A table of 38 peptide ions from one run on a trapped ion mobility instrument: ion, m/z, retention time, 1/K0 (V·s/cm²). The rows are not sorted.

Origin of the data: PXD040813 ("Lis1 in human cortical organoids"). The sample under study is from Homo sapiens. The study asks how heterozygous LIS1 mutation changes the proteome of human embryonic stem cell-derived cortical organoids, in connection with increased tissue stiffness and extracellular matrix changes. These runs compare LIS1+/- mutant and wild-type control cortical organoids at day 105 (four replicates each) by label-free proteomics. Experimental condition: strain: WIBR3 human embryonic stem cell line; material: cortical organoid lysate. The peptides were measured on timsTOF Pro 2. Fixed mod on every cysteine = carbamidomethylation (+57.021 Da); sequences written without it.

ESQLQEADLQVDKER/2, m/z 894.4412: 29.3 min, 1/K0 1.117
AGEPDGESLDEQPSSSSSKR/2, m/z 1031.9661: 14.3 min, 1/K0 1.074
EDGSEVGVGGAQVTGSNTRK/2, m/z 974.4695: 17.4 min, 1/K0 1.192
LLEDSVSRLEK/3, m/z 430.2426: 33.0 min, 1/K0 0.728
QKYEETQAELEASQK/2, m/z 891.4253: 17.5 min, 1/K0 1.037
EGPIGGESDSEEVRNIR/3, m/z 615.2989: 28.4 min, 1/K0 0.856
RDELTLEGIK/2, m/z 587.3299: 33.4 min, 1/K0 0.877
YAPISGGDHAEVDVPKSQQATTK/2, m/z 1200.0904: 26.6 min, 1/K0 1.206
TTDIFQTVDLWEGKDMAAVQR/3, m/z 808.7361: 72.6 min, 1/K0 1.009
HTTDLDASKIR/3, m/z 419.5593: 11.5 min, 1/K0 0.760
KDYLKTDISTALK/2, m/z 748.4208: 38.5 min, 1/K0 0.993
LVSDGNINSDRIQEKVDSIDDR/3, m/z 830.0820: 41.5 min, 1/K0 0.929
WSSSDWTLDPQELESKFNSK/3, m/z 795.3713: 69.4 min, 1/K0 0.911
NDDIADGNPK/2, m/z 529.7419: 8.5 min, 1/K0 0.832
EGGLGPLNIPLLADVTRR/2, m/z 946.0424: 79.0 min, 1/K0 1.107
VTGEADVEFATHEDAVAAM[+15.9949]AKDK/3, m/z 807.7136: 43.6 min, 1/K0 1.016
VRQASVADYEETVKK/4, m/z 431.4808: 18.8 min, 1/K0 0.729
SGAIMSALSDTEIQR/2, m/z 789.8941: 51.2 min, 1/K0 1.005
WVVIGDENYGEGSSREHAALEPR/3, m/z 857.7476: 46.8 min, 1/K0 0.980
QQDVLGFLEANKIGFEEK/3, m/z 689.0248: 69.0 min, 1/K0 0.934
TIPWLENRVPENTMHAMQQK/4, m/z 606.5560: 52.2 min, 1/K0 0.841
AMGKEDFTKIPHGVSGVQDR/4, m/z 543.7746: 34.1 min, 1/K0 0.857
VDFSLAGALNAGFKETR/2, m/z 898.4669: 64.1 min, 1/K0 1.164
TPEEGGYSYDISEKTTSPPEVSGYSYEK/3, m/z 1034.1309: 47.9 min, 1/K0 1.000
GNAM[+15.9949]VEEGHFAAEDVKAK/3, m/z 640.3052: 19.5 min, 1/K0 0.879
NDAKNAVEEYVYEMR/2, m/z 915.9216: 51.6 min, 1/K0 1.079
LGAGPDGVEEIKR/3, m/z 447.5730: 23.8 min, 1/K0 0.727
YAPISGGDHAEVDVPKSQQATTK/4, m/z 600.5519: 26.6 min, 1/K0 0.879
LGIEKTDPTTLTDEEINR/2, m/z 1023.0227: 45.7 min, 1/K0 1.126
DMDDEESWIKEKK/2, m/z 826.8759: 29.6 min, 1/K0 0.997
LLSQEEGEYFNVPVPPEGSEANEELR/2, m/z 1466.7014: 66.3 min, 1/K0 1.301
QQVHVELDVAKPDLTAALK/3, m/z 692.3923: 54.1 min, 1/K0 0.926
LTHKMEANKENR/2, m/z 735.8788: 0.4 min, 1/K0 0.955
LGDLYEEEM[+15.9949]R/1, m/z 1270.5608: 29.4 min, 1/K0 1.526
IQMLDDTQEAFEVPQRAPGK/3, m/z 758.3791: 53.1 min, 1/K0 0.975
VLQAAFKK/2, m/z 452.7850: 11.4 min, 1/K0 0.779
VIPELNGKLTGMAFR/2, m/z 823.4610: 56.5 min, 1/K0 1.069
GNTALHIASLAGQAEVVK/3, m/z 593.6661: 48.4 min, 1/K0 0.876